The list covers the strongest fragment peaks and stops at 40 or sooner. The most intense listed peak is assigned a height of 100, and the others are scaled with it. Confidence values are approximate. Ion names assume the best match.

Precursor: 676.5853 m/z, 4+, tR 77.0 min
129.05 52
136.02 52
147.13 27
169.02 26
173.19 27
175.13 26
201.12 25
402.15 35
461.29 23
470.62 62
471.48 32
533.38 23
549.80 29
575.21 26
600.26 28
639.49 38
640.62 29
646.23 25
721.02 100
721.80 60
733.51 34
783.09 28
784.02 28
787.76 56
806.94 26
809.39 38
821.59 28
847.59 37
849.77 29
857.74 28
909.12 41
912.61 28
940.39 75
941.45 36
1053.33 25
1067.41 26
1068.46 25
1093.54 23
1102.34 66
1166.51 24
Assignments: y1 +R at 175.13, y4 +PFR at 575.21, y10^2 at 639.49, y11^2 +Y at 721.02, y14^2 +GPV at 847.59, y18^2 at 1053.33, y19^2 +P at 1102.34, b2 +VT at 201.12, b10 at 1067.41, a2 at 173.19, y19-NH3^2 or y19-H2O^2 at 1093.54, imm. Y at 136.02
Match: VTYHPEGPEGPVYEIDFTPPFRR, probability 0.90
Molecular formula: C126H179N31O36
Calculated monoisotopic mass: 2702.3129 Da
Precursor error: -0.3 ppm
Share of listed intensity explained: 33%
Backbone bonds with an ion: 9 of 22
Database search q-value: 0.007
Source protein: Lysine--tRNA ligase (kars1.S, Q7ZWY9)
Position in protein: 383-405
Measured neutral mass: 2702.312 Da

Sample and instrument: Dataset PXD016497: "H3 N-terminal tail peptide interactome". Source species: Xenopus laevis. Protease for the digest: trypsin. Fragmentation by HCD; spectra measured on Orbitrap Fusion. MS2 resolution: low (0.5 m/z tolerance).